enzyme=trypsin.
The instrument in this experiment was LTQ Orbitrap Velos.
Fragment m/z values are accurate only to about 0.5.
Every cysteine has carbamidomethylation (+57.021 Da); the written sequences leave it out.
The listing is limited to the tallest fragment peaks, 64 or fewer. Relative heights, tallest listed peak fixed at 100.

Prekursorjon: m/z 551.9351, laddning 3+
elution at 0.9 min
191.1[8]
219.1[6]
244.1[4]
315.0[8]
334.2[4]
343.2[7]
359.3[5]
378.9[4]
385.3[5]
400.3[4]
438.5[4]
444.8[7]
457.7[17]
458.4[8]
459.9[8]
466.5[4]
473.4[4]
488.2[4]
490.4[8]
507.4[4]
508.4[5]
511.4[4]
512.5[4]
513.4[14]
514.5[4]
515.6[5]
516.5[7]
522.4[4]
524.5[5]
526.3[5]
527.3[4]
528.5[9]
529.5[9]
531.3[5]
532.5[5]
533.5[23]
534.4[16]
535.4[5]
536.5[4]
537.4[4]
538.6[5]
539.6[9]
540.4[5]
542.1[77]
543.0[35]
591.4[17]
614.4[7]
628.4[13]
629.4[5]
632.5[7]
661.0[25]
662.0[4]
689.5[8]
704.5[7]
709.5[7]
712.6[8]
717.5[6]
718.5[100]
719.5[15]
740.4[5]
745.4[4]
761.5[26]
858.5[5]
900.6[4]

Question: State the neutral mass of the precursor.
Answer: Mass (neutral) 1652.783 Da, computed as (m/z − 1.00728) × 3.

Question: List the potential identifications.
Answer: AFDGYWGTKPQIDR
ID confidence: confident, 99%
Could also be: none in contention

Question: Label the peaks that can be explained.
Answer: 219.1 is b2; 315.0 is y5++; 334.2 is b3; 385.3 is y3-H2O; 457.7 is y8++; 513.4 is y4-H2O; 514.5 is y4-H2O M+1; 528.5 is y13+++; 531.3 is y4; 628.4 is y5; 629.4 is y5 M+1; 632.5 is y10++; 661.0 is y11++; 718.5 is y12++

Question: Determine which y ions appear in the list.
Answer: y4, y5, y8, y10, y11, y12 and y13.

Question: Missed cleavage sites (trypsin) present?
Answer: No, none.

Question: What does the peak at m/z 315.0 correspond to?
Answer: m/z 315.0 is y5++: the last 5 residues (PQIDR), charge 2+.